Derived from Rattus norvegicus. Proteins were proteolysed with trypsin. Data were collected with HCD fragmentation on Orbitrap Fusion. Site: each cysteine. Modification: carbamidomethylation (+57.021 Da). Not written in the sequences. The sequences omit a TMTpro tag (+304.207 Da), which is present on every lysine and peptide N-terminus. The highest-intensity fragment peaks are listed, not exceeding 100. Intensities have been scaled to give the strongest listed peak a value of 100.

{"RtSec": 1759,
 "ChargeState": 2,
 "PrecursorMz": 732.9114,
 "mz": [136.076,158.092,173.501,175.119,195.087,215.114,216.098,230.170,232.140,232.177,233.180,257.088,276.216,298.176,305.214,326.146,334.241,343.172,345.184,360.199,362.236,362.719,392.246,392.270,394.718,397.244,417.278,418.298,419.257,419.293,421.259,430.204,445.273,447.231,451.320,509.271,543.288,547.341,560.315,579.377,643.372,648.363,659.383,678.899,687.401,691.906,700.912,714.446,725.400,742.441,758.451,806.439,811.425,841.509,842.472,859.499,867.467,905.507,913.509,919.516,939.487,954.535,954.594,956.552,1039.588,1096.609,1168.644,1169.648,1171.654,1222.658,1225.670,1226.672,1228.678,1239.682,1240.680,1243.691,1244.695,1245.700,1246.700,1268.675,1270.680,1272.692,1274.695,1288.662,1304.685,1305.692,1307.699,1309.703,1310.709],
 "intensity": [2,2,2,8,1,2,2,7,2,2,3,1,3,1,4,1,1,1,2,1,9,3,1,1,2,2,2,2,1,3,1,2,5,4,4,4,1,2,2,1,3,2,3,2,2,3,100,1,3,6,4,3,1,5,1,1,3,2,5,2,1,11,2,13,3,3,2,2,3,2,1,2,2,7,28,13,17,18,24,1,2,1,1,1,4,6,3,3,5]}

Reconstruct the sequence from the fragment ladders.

The precursor appears at m/z 732.9114 with charge 2+; its neutral mass is 1463.808 Da.

y ladder, read from the C-terminal end, beginning with water plus a proton (19.018):
y1 175.119: +156.101 = R
y2 232.140: +57.021 = G
y3 360.199: +128.059 = Q
y4 447.231: +87.032 = S
y5 560.315: +113.084 = L/I
y6 659.383: +99.068 = V
y7 758.451: +99.068 = V
y8 859.499: +101.048 = T
y9 956.552: +97.053 = P
MH+ minus the last y ion: 508.26 = a gap, perhaps G + M(+15.99), after taking off the terminal +304.21

Take a proton (1.007) as the start and read the b series from the N-terminus:
b1 362.236: +361.229 = G with the terminal +304.21
b2 509.271: +147.035 = M(+15.99)
b? 806.439: +297.168 = a stretch that the mass alone does not identify
b? 905.507: +99.068 = V

With a calculated mass of 1463.809 Da, GM(+15.99)PTVVISQGR is the matched peptide. Caveat: nothing in these steps tells L from I.

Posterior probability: 99%
Fragment assignments: {"175.119": "y1", "232.140": "y2", "360.199": "y3", "447.231": "y4", "560.315": "y5", "659.383": "y6", "758.451": "y7", "859.499": "y8", "956.552": "y9", "362.236": "b1", "509.271": "b2", "806.439": "b5", "905.507": "b6", "158.092": "y1-NH3", "215.114": "y2-NH3", "343.172": "y3-NH3", "430.204": "y4-NH3", "543.288": "y5-NH3", "842.472": "y8-NH3", "1039.588": "y10-CH4SO", "445.273": "b2-CH4SO", "643.372": "b4-CH4SO", "742.441": "b5-CH4SO", "841.509": "b6-CH4SO", "954.594": "b7-CH4SO", "1272.692": "b10-H2O", "334.241": "a1", "700.912": "precursor-CH4SO²⁺", "305.214": "whole tag"}